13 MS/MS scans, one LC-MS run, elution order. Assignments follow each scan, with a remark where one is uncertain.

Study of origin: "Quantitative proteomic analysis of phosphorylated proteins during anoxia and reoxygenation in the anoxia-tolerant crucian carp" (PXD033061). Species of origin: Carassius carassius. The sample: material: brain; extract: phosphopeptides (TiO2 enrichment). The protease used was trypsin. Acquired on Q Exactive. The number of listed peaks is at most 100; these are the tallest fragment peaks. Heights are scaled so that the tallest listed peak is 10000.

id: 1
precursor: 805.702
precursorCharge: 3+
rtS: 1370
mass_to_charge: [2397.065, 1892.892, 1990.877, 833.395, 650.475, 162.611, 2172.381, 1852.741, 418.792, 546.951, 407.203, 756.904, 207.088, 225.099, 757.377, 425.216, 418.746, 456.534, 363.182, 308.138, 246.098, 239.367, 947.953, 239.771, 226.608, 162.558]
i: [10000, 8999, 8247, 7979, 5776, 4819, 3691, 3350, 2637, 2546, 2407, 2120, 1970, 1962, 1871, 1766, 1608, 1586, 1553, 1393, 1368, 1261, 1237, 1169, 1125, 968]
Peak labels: 363.18: y3 +SEK, 833.40: y8, 1990.88: y19, 225.10: b2 +HS, 425.22: b4 +TV, 1892.89: y19-H3PO4, 207.09: b2-H2O, 308.14: b3-H2O, 407.20: b4-H2O
Proposed peptide: HSTVPQANLATGTHS(ph)PTSGQSEK, 50%; or HSTVPQANLATGT(ph)HSPTSGQSEK, 5%
Localization is not certain.

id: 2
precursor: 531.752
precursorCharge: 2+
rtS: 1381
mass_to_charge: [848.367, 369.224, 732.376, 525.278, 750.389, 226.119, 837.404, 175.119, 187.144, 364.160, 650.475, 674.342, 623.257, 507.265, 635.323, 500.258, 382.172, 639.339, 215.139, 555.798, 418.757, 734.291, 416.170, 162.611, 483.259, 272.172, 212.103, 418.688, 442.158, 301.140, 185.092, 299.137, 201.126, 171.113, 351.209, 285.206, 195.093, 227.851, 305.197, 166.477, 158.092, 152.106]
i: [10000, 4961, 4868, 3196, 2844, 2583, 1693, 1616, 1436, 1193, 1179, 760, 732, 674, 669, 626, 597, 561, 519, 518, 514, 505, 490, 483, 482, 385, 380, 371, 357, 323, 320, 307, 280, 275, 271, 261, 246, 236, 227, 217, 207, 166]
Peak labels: 175.12: y1 +R, 272.17: y2 +P, 369.22: y3 +P, 623.26: y5 +SS(ph), 848.37: y7 +PQ, 215.14: b2 +LT, 158.09: y1-NH3, 525.28: y5-H3PO4, 734.29: y6-NH3, 750.39: y7-H3PO4, 416.17: y7-NH3(2+), 187.14: a2, 226.12: internal PQ
Proposed peptide: LTPQSS(ph)PPR, 75%; or LTPQS(ph)SPPR, 25%
Localization is not certain.

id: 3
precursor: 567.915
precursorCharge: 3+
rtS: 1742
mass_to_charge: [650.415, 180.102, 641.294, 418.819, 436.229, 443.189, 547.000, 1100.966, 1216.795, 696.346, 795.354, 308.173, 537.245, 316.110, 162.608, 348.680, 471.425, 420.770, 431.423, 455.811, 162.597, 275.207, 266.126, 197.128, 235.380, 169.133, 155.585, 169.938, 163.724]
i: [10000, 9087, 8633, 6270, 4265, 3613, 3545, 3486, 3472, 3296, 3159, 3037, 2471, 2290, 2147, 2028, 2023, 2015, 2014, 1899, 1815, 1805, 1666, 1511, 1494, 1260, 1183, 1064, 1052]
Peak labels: 443.19: y4, 641.29: y6 +PT, 696.35: b6, 348.68: b6(2+), 197.13: b2-CH4SO
Proposed peptide: IM(ox)GLHQPST(ph)PTHSAE, 40%; or IM(ox)GLHQPS(ph)TPTHSAE, 20%
Localization is not certain.

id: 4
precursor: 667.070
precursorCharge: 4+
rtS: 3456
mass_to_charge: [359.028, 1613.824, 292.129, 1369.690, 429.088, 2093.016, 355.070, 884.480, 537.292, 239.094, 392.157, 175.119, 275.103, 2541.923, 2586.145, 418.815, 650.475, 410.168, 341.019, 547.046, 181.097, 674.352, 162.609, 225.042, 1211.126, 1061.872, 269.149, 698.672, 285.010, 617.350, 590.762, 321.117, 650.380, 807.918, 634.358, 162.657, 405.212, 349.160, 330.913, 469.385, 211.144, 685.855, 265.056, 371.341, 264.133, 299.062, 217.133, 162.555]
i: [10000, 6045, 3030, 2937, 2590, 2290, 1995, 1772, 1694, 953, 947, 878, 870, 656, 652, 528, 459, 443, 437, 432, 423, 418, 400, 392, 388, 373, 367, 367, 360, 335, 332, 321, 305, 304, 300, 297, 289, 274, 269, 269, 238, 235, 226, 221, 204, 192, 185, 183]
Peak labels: 175.12: y1 +R, 537.29: y5, 269.15: y5(2+), 674.35: y6 +H, 884.48: y8 +PL, 1369.69: y12, 1613.82: y14 +PF, 292.13: b2 +YQ, 405.21: b3 +L, 275.10: b2-NH3, 264.13: a2, 349.16: internal PHN
Proposed peptide: YQLPS(ph)PGSAAPFPHNHPLHPGAHR, 75%; or YQLPSPGS(ph)AAPFPHNHPLHPGAHR, 15%
Localization is not certain.
From protein: Voltage-dependent calcium channel gamma-7 subunit (LOC113059937, A0A6P6LIK1)

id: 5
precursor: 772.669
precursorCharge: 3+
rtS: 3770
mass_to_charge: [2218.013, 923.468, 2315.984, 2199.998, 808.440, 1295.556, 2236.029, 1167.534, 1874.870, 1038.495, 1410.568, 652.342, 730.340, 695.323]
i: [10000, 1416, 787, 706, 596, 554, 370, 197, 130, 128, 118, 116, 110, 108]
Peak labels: 652.34: y6, 808.44: y7 +R, 923.47: y8 +D, 1038.50: y9 +D, 1167.53: y10 +E, 1295.56: b11-H3PO4, 1410.57: b12-H3PO4, 2315.98: p
Proposed peptide: YYGS(ph)REALEEDDRLYGSGR, 85%
Explained intensity: 26%

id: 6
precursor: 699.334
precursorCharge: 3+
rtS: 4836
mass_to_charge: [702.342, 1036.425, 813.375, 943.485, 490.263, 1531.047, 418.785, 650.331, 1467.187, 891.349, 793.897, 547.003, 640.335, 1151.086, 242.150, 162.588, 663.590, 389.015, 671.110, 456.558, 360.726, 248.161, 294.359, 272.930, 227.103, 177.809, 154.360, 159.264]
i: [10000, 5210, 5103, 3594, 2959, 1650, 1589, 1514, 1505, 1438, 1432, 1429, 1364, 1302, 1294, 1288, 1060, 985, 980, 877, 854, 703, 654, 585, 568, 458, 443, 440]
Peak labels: 248.16: y2 +TK, 490.26: y4 +NQ, 702.34: y6 +PD, 943.49: y8 +IQ, 242.15: b2 +LQ, 813.38: y7-NH3, 640.34: b6-H3PO4
Proposed peptide: LQS(ph)TDLSQTVIQPDNQTK, 55%; or LQST(ph)DLSQTVIQPDNQTK, 20%; or LQSTDLS(ph)QTVIQPDNQTK, 10%
Localization is not certain.
From protein: Protein TMED8 (tmed8, A0A6P6R757)

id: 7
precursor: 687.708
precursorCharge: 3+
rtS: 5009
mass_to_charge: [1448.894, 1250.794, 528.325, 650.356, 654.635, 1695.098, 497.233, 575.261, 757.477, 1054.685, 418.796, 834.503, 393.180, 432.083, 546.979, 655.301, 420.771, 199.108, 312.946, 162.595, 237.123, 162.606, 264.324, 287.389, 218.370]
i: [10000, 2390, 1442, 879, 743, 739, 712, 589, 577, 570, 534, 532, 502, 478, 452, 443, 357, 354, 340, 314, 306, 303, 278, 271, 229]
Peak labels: 528.33: y4, 1250.79: y11, 1448.89: y13 +PT, 199.11: internal PT
Proposed peptide: SGS(ph)TSLPTPVALITKPQRK, 30%; or S(ph)GSTSLPTPVALITKPQRK, 30%; or SGST(ph)SLPTPVALITKPQRK, 20%; or SGSTS(ph)LPTPVALITKPQRK, 10%
Localization is not certain.
From protein: Arf-GAP with GTPase, ANK repeat and PH domain-containing protein 1-like isoform X1 (LOC113065684, A0A6P6MAI7)

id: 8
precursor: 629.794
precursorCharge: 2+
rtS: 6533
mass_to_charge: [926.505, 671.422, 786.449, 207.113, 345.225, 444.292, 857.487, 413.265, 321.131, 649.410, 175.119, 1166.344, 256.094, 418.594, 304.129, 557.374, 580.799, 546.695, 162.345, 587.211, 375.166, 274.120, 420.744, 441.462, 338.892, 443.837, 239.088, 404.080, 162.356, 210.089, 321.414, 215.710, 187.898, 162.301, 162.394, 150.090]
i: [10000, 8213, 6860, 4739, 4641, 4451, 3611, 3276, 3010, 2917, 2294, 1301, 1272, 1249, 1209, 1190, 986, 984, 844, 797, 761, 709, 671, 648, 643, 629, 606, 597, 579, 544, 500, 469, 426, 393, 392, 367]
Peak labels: 175.12: y1 +R, 345.23: y3 +GI, 444.29: y4 +V, 557.37: y5 +L, 671.42: y6 +N, 786.45: y7 +D, 857.49: y8 +A, 926.51: y9-H3PO4, 304.13: b3-H3PO4, 375.17: b4-H3PO4, 207.11: a2
Proposed peptide: SFS(ph)ADNLVGIR, 90%; or S(ph)FSADNLVGIR, 5%
Localization is not certain.
Explained intensity: 66%; From protein: Cyclin-Y-like protein 1 (LOC113108774, A0A6P6Q6U3)

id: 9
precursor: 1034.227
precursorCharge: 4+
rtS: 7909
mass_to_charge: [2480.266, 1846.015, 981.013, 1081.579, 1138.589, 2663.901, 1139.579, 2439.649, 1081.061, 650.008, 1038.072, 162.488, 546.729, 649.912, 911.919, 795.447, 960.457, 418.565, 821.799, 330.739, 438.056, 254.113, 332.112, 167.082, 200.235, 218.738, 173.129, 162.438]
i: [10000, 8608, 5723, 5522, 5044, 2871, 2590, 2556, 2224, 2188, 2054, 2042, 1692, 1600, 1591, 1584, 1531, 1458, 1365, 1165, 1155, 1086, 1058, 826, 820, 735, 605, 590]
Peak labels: 1846.02: y17, 981.01: y18(2+) +D, 1081.06: y20(2+) +SL, 1138.59: y21(2+) +D, 2480.27: y23 +GF, 173.13: a2
Proposed peptide: SLS(ph)PSSVSSDSTYEM(ox)GFDSLDGSLHNLRPSMSGLHLVK, 20%; or S(ph)LSPSSVSSDSTYEM(ox)GFDSLDGSLHNLRPSMSGLHLVK, 5%; or SLSPS(ph)SVSSDSTYEM(ox)GFDSLDGSLHNLRPSMSGLHLVK, 5%; or SLSPSSVS(ph)SDSTYEM(ox)GFDSLDGSLHNLRPSMSGLHLVK, 5%
Localization is not certain.

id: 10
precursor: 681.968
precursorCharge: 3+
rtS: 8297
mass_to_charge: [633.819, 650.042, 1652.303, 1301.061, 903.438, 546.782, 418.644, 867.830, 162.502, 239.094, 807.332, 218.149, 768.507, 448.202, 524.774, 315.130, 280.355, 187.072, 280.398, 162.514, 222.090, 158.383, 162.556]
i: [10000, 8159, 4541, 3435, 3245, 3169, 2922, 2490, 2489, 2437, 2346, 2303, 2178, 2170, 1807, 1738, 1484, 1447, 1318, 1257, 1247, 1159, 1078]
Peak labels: 218.15: y2 +AK, 448.20: y4 +DD, 903.44: y8, 187.07: b2 +GE, 315.13: b3 +Q, 807.33: y14-NH3(2+)
Proposed peptide: GEQVLNFS(ph)DAEQVVDDAK, 90%
Explained intensity: 21%

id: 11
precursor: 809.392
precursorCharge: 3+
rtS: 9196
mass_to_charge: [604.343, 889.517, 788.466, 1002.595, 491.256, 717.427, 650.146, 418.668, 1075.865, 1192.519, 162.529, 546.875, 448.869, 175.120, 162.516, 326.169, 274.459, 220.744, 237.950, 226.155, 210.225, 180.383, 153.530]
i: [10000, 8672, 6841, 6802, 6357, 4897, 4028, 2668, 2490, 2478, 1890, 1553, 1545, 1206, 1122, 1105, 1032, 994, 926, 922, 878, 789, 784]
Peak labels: 175.12: y1 +R, 491.26: y4 +QST, 604.34: y5 +L, 717.43: y6 +L, 788.47: y7 +A, 889.52: y8 +T, 1002.60: y9 +L, 226.16: internal PK
Proposed peptide: VPKPSFDEMS(ph)PELTALLQSTR, 70%; or VPKPS(ph)FDEMSPELTALLQSTR, 20%
Localization is not certain.

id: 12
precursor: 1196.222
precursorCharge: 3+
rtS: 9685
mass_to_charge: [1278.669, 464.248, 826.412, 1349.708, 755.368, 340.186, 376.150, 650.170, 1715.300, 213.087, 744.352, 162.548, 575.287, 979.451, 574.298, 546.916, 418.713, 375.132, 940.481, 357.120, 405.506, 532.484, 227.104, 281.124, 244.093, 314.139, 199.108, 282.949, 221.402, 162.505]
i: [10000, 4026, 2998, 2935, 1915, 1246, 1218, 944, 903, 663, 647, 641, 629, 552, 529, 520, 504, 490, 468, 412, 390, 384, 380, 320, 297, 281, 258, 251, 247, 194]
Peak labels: 464.25: y4, 755.37: y6 +YQ, 826.41: y7 +A, 1278.67: y11, 1349.71: y12 +A, 244.09: b2 +EN, 375.13: b3 +M, 575.29: y5-NH3, 357.12: b3-H2O, 199.11: internal PE-CO, 213.09: internal PD, 227.10: internal PE, 340.19: internal PEI, 376.15: internal PDY
Proposed peptide: ENMVEGITTKTFC(cam)GT(ph)PDYIAPEIIAYQPYGK, 35%; or ENMVEGIT(ph)TKTFC(cam)GTPDYIAPEIIAYQPYGK, 5%; or ENMVEGITTKT(ph)FC(cam)GTPDYIAPEIIAYQPYGK, 5%; or ENMVEGITT(ph)KTFC(cam)GTPDYIAPEIIAYQPYGK, 5%
Localization is not certain.

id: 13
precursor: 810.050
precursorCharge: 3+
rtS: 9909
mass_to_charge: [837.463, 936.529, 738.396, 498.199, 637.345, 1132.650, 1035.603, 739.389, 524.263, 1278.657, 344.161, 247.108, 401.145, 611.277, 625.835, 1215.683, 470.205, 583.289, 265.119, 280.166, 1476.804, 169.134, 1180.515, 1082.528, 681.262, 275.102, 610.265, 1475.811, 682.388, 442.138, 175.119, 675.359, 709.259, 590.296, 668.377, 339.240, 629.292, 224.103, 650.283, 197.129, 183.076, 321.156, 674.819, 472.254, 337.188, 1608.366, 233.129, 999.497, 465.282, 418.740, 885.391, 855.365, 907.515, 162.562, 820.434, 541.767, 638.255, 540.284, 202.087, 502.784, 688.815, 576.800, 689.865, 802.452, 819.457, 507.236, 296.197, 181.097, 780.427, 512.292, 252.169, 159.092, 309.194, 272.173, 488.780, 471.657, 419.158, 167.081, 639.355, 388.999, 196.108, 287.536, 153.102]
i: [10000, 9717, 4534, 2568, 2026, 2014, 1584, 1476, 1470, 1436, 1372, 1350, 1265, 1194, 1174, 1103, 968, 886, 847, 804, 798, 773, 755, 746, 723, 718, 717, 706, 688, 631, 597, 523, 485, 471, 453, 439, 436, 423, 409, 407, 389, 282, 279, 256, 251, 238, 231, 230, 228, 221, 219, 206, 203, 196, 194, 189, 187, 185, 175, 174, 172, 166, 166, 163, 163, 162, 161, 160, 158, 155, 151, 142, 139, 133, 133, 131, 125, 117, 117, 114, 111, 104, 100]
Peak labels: 175.12: y1 +R, 524.26: y3 +WY, 637.35: y4 +L, 738.40: y5 +T, 837.46: y6 +V, 936.53: y7 +V, 1035.60: y8 +V, 1132.65: y9 +P, 855.37: b7, 321.16: y2-NH3, 507.24: y3-NH3, 819.46: y6-H2O, 820.43: y6-NH3, 1215.68: y10-H3PO4, 1475.81: y12-H3PO4, 802.45: y13-H3PO4(2+), 907.52: y15-H3PO4(2+), 275.10: b2-H2O, 419.16: b4-H3PO4, 629.29: b6-H3PO4, 709.26: b6-H2O, 265.12: a2, 169.13: internal PV-CO, 197.13: internal PV, 296.20: internal PVV, 339.24: internal PLK, 442.14: internal PYT(ph), 638.26: internal PYT(ph)PV, 159.09: imm. W, 1476.80: y12-H3PO4+i
Proposed peptide: EYGS(ph)PLKPYT(ph)PVVVTLWYR, 99%
Explained intensity: 61%